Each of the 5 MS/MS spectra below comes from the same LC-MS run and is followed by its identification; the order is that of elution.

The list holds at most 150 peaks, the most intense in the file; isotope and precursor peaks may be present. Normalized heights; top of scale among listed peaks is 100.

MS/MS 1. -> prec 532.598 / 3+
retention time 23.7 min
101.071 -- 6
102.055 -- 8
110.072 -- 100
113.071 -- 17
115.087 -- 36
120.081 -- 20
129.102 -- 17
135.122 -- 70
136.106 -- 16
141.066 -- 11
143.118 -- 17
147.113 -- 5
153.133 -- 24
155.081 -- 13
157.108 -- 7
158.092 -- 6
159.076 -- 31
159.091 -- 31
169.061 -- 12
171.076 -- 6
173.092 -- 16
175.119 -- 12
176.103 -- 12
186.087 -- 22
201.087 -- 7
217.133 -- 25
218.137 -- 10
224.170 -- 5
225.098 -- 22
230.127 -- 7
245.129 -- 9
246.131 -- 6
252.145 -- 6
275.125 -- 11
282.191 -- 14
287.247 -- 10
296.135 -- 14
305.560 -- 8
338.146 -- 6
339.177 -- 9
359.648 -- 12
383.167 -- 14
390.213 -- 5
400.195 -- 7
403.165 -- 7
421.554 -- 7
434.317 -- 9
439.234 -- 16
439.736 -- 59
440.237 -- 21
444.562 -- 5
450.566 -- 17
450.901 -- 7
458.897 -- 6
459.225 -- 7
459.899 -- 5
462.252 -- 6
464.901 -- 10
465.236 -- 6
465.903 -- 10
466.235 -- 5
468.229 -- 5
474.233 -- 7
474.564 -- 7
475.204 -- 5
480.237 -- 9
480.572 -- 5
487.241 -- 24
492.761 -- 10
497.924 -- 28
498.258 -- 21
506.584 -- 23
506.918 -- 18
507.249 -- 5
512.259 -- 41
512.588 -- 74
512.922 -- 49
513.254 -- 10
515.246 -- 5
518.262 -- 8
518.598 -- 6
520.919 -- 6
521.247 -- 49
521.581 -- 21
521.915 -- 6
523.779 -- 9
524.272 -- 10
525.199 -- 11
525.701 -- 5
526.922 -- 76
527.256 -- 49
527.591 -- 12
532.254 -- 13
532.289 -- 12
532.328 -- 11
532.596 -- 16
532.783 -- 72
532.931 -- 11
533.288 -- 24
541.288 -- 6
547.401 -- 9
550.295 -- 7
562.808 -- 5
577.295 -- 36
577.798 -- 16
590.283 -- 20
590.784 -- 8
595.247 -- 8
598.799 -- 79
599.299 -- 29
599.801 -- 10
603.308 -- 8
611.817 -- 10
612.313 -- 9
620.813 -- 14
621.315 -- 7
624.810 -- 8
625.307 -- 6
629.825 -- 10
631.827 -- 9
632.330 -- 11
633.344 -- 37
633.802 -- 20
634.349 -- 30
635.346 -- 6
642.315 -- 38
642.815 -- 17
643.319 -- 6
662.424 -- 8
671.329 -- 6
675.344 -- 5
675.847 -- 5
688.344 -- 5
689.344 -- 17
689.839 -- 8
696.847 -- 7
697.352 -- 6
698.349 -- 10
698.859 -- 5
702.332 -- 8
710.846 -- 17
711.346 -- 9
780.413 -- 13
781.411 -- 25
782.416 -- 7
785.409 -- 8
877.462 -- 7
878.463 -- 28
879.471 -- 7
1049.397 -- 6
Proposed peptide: AEHHQDSEDLFK[+6.0201]K[+6.0201] - 85%
Peak identities: 101.071 is Q immonium, 102.055 is E immonium, 110.072 is H immonium, 120.081 is F immonium, 135.122 is y1-H2O, 136.106 is y1-NH3, 153.133 is y1, 173.092 is a2, 201.087 is b2, 287.247 is y2, 338.146 is b3, 359.648 is b6++, 403.165 is b7++, 434.317 is y3, 465.903 is y11+++, 466.235 is y11+++ isotope, 475.204 is b4, 525.199 is b9++, 525.701 is b9++ isotope, 526.922 is prec-NH3+++, 527.256 is prec-NH3+++ isotope, 527.591 is prec-NH3+++ 2nd isotope, 532.596 is prec+++, 532.931 is prec+++ isotope, 547.401 is y4, 629.825 is y10++, 662.424 is y5, 689.344 is y11-H2O++, 698.349 is y11++, 1049.397 is b9

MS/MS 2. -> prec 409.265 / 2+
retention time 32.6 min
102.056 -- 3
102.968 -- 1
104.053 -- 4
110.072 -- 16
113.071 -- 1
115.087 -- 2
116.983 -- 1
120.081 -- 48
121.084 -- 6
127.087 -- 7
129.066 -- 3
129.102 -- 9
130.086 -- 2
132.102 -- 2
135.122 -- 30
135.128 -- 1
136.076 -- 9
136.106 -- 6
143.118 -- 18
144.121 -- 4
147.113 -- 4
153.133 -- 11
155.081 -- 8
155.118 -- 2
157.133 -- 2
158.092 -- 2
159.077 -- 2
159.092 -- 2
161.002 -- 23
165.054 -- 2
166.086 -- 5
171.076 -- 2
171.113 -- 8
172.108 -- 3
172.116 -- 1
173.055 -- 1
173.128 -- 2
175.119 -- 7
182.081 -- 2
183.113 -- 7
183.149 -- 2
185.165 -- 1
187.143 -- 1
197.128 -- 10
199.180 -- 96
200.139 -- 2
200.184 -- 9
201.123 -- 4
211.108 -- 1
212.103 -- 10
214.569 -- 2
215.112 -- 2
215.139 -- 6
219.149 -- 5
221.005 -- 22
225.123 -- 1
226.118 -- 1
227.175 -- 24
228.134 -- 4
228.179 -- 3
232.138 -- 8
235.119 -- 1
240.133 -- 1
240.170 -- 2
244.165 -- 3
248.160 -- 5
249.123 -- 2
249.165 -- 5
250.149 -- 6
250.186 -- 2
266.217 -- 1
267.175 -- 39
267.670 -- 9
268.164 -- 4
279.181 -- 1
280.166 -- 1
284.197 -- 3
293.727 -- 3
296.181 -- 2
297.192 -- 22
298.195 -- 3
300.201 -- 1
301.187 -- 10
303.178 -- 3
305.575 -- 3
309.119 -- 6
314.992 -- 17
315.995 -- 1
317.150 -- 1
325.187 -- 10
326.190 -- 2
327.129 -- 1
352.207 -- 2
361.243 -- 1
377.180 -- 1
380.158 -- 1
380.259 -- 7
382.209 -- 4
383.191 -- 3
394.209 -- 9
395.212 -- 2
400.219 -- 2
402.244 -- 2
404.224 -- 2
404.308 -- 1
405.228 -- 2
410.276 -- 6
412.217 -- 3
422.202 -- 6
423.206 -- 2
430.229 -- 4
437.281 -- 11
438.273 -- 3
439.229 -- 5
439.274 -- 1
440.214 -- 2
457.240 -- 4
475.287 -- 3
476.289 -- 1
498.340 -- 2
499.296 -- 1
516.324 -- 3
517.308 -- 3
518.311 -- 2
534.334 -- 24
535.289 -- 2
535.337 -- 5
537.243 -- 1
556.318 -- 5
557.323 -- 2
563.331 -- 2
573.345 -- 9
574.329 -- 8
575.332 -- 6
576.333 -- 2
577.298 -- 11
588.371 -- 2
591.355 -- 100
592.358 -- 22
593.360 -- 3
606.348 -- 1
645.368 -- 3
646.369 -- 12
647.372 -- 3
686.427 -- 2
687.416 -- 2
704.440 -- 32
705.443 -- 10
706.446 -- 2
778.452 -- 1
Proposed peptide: ILGPGLNK[+6.0201] - 99%
Species: Mus musculus
Peak identities: 127.087 is internal GP-CO, 135.122 is y1-H2O, 136.106 is y1-NH3, 143.118 is internal LG-CO, 144.121 is internal LG-CO isotope, 153.133 is y1, 155.081 is internal GP, 171.113 is internal LG, 172.116 is internal LG isotope, 199.180 is a2, 200.139 is internal LN-CO, 200.184 is a2 isotope, 212.103 is internal GPG, 227.175 is b2, 228.134 is internal LN, 228.179 is b2 isotope, 249.165 is y2-H2O, 250.149 is y2-NH3, 267.175 is y2, 267.670 is y5++, 268.164 is internal LGP, 284.197 is b3, 296.181 is y6++, 325.187 is internal LGPG, 326.190 is internal LGPG isotope, 380.259 is y3, 382.209 is internal PGLN, 410.276 is a5, 437.281 is y4, 438.273 is b5, 439.274 is b5 isotope, 517.308 is y5-NH3, 518.311 is y5-NH3 isotope, 534.334 is y5, 535.337 is y5 isotope, 574.329 is y6-NH3, 575.332 is y6-NH3 isotope, 576.333 is y6-NH3 2nd isotope, 591.355 is y6, 592.358 is y6 isotope, 593.360 is y6 2nd isotope, 687.416 is y7-NH3, 704.440 is y7, 705.443 is y7 isotope, 706.446 is y7 2nd isotope

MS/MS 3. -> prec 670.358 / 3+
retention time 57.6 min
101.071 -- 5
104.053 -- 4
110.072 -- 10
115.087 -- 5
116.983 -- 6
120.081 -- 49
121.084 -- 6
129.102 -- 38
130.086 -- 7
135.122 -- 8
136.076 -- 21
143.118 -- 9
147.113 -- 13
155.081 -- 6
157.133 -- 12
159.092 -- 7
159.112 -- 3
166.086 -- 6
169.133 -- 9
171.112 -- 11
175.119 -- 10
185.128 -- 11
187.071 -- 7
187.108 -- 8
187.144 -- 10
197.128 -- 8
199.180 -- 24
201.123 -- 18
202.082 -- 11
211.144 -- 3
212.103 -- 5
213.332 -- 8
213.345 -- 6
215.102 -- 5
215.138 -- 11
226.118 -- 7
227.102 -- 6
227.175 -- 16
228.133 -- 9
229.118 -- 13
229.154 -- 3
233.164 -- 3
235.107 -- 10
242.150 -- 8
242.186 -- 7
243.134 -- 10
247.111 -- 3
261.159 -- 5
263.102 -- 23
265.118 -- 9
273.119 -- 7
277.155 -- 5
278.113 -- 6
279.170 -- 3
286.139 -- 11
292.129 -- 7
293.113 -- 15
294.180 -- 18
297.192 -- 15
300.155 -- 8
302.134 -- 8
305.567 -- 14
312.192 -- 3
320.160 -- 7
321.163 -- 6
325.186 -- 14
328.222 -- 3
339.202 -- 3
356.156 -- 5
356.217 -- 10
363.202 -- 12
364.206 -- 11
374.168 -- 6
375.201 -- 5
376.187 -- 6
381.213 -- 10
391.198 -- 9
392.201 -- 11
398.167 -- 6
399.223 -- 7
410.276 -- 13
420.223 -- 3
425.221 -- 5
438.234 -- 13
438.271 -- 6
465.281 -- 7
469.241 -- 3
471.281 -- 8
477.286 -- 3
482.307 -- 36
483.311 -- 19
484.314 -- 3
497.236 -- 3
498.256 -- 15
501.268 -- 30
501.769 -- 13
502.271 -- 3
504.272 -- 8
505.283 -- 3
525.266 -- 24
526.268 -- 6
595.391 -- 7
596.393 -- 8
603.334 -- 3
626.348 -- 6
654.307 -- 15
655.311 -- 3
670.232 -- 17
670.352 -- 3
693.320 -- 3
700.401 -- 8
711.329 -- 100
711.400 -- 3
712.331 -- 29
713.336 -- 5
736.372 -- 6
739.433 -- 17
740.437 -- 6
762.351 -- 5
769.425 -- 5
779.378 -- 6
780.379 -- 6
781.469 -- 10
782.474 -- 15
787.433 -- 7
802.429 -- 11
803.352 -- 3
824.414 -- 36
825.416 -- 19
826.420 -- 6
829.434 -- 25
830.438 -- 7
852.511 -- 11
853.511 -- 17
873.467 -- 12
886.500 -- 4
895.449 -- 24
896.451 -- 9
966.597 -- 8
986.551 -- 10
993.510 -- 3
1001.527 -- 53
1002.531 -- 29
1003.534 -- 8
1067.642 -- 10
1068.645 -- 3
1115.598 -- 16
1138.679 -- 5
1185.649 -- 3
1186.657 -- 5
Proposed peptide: FDLKPVSVDLALGESGSFK - 99%
Species: Mus musculus
Peak identities: 120.081 is F immonium, 121.084 is F immonium isotope, 129.102 is y1-H2O, 130.086 is y1-NH3, 147.113 is y1, 235.107 is a2, 242.150 is internal ALG, 263.102 is b2, 277.155 is y2-NH3, 292.129 is internal GSF, 294.180 is y2, 300.155 is internal DLA, 302.134 is internal SVD, 363.202 is y3-H2O, 376.187 is b3, 381.213 is y3, 399.223 is internal VDLA, 420.223 is y4-H2O, 438.234 is y4, 498.256 is internal PVSVD, 501.268 is b9++, 501.769 is b9++ isotope, 502.271 is b9++ 2nd isotope, 525.266 is y5, 526.268 is y5 isotope, 654.307 is y6, 655.311 is y6 isotope, 670.352 is prec+++, 693.320 is y7-H2O, 700.401 is b6, 711.329 is y7, 712.331 is y7 isotope, 713.336 is y7 2nd isotope, 769.425 is b7-H2O, 787.433 is b7, 824.414 is y8, 825.416 is y8 isotope, 826.420 is y8 2nd isotope, 886.500 is b8, 895.449 is y9, 896.451 is y9 isotope, 1001.527 is b9, 1002.531 is b9 isotope, 1003.534 is b9 2nd isotope, 1185.649 is b11

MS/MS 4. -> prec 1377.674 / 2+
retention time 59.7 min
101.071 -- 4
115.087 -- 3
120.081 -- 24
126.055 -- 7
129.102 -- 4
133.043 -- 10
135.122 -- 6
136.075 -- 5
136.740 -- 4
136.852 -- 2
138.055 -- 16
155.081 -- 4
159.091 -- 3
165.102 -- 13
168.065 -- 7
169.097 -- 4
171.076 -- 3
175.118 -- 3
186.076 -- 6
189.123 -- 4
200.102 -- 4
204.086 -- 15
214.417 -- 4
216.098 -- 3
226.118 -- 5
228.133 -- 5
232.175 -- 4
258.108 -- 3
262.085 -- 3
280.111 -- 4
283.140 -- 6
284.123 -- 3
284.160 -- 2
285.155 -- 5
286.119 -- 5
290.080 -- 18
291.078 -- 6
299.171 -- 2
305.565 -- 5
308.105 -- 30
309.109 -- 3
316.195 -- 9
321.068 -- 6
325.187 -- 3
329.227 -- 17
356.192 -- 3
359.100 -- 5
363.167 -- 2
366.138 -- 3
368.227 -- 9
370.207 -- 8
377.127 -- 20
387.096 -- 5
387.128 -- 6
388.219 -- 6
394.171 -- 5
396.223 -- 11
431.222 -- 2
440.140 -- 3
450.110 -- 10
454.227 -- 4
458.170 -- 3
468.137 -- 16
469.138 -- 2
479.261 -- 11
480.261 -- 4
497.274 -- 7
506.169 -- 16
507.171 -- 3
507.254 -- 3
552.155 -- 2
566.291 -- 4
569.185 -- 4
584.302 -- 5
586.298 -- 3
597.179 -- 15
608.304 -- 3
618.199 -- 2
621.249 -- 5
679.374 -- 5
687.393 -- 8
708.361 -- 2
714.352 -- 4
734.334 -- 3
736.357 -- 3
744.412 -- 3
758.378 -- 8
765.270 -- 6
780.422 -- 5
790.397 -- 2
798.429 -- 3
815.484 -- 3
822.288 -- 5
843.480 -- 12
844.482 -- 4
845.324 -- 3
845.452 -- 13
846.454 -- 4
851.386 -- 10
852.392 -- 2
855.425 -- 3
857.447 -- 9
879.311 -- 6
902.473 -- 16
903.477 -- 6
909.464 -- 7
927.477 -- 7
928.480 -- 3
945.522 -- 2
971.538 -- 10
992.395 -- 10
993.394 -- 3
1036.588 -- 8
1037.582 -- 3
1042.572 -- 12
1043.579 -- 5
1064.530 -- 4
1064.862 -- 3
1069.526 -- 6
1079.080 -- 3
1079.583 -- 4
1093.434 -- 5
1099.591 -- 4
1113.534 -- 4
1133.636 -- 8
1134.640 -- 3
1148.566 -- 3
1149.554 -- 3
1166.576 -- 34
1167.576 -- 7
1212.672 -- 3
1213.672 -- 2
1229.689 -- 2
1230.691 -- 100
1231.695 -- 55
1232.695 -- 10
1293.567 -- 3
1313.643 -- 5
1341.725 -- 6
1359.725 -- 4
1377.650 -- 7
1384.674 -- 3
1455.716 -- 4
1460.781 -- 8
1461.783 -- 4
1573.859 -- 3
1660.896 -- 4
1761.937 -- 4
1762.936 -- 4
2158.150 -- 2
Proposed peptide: FSQEEIK[+6.0201]NMWAAFPPDVGGNVDYK[+6.0201] - 90%
Peak identities: 101.071 is Q immonium, 120.081 is F immonium, 135.122 is y1-H2O, 136.075 is Y immonium, 159.091 is W immonium, 299.171 is y2-NH3, 316.195 is y2, 363.167 is b3, 431.222 is y3, 621.249 is b5, 734.334 is b6, 758.378 is y7, 857.447 is y8, 1069.526 is y10, 1113.534 is b9, 1148.566 is y11-H2O, 1149.554 is y11-NH3, 1166.576 is y11, 1167.576 is y11 isotope, 1313.643 is y12, 1384.674 is y13, 1455.716 is y14

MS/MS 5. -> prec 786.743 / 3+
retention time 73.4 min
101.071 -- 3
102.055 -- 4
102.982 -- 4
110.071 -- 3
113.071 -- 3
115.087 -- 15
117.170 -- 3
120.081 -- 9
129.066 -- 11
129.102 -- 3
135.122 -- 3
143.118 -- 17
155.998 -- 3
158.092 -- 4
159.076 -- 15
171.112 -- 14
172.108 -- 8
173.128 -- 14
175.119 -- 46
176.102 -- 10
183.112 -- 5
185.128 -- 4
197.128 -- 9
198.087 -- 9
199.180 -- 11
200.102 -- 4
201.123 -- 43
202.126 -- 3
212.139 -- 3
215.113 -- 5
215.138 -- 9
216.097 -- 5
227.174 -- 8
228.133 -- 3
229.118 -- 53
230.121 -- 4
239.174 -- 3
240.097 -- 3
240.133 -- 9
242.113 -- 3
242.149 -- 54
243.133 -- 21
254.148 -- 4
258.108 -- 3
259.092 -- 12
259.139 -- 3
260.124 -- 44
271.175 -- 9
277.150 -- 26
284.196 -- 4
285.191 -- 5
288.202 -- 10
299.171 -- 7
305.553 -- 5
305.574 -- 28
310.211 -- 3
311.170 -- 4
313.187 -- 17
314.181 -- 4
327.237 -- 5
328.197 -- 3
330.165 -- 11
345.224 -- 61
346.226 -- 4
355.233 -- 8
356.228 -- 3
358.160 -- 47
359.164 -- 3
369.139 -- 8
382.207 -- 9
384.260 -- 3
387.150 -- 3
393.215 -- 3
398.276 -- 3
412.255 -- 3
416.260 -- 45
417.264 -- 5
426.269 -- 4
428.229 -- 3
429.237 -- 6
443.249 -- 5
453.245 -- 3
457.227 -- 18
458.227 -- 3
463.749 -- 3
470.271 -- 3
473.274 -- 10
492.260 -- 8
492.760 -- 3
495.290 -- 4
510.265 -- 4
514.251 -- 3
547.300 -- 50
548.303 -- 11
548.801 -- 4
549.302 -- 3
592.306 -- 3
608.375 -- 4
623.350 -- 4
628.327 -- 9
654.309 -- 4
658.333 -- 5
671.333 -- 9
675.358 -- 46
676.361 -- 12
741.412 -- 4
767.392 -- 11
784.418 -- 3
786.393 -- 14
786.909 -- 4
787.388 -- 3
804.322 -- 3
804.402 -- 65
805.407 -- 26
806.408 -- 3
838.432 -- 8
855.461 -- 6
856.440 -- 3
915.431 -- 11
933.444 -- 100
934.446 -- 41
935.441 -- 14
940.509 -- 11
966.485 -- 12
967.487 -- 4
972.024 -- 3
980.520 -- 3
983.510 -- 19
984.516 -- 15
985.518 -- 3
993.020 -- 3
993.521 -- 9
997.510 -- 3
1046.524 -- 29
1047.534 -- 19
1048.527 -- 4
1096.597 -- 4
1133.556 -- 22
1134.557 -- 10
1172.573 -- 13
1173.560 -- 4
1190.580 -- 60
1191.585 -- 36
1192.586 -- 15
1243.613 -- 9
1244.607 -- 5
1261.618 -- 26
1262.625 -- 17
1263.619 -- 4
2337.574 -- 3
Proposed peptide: VEEVGRLAAGLAGSLEEQMAGLR picked at isotope +2 - 90%
Species: Mus musculus
Peak identities: 101.071 is Q immonium, 102.055 is E immonium, 129.066 is internal AG, 143.118 is internal GL-CO, 158.092 is y1-NH3, 171.112 is internal GL, 175.119 is y1, 185.128 is internal LA, 198.087 is internal AGS-H2O, 200.102 is internal AAG, 201.123 is a2, 202.126 is a2 isotope, 215.138 is internal LE-CO, 216.097 is internal AGS, 229.118 is b2, 230.121 is b2 isotope, 240.097 is internal EQ-H2O, 242.149 is internal AGL, 243.133 is internal LE, 258.108 is internal EQ, 259.092 is internal EE, 271.175 is y2-NH3, 288.202 is y2, 299.171 is internal GLAG, 313.187 is internal LAAG, 328.197 is y3-NH3, 330.165 is a3, 345.224 is y3, 346.226 is y3 isotope, 358.160 is b3, 359.164 is b3 isotope, 369.139 is internal EEQ-H2O, 387.150 is internal EEQ, 416.260 is y4, 417.264 is y4 isotope, 457.227 is b4, 458.227 is b4 isotope, 514.251 is b5, 547.300 is y5, 548.303 is y5 isotope, 549.302 is y5 2nd isotope, 658.333 is y6-NH3, 675.358 is y6, 676.361 is y6 isotope, 804.402 is y7, 805.407 is y7 isotope, 806.408 is y7 2nd isotope, 915.431 is y8-H2O, 933.444 is y8, 934.446 is y8 isotope, 997.510 is b20-H2O++, 1046.524 is y9, 1047.534 is y9 isotope, 1133.556 is y10, 1134.557 is y10 isotope, 1172.573 is y11-H2O, 1173.560 is y11-NH3, 1190.580 is y11, 1191.585 is y11 isotope, 1192.586 is y11 2nd isotope, 1243.613 is y12-H2O, 1244.607 is y12-H2O isotope, 1261.618 is y12, 1262.625 is y12 isotope, 1263.619 is y12 2nd isotope

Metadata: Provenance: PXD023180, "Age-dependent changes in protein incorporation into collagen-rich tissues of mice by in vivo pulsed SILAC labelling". The biological source of the sample is Mus musculus. Proteolysis: trypsin. Fragmented using HCD.